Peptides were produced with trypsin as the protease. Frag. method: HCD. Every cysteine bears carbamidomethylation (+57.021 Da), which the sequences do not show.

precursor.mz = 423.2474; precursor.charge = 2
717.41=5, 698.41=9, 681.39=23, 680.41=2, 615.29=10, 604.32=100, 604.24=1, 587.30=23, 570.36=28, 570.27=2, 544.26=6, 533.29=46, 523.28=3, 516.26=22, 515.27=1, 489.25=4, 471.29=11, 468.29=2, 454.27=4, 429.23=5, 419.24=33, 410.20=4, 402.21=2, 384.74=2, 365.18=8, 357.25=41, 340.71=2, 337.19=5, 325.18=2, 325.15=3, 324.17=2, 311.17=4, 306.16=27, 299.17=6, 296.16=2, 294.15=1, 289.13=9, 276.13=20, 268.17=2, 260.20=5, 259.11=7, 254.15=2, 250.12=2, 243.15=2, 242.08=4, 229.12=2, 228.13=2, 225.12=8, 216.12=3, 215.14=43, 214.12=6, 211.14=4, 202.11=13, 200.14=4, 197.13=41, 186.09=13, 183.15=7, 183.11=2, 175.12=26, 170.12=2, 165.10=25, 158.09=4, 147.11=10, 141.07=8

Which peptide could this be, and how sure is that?
FQVNPLK, very high

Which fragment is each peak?
147.11 is y(1), 260.20 is y(2), 357.25 is y(3), 471.29 is y(4), 570.36 is y(5), 698.41 is y(6), 276.13 is b(2), 489.25 is b(4), 454.27 is y(4)-NH3, 681.39 is y(6)-NH3, 259.11 is b(2)-NH3, 311.17 is VNP internal, 325.18 is NPL internal

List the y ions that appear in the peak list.
y1, y2, y3, y4, y5 and y6.

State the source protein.
Homogentisate 1,2-dioxygenase (B9G79_03425, A0A1Z3N5K5, Bdellovibrio bacteriovorus), residues 194 to 200 (other genes whose proteins hold it: 1).

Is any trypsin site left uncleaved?
None were missed.

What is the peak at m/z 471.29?
The ion at m/z 471.29 is y(4), corresponding to the last 4 residues (NPLK), charge 1+.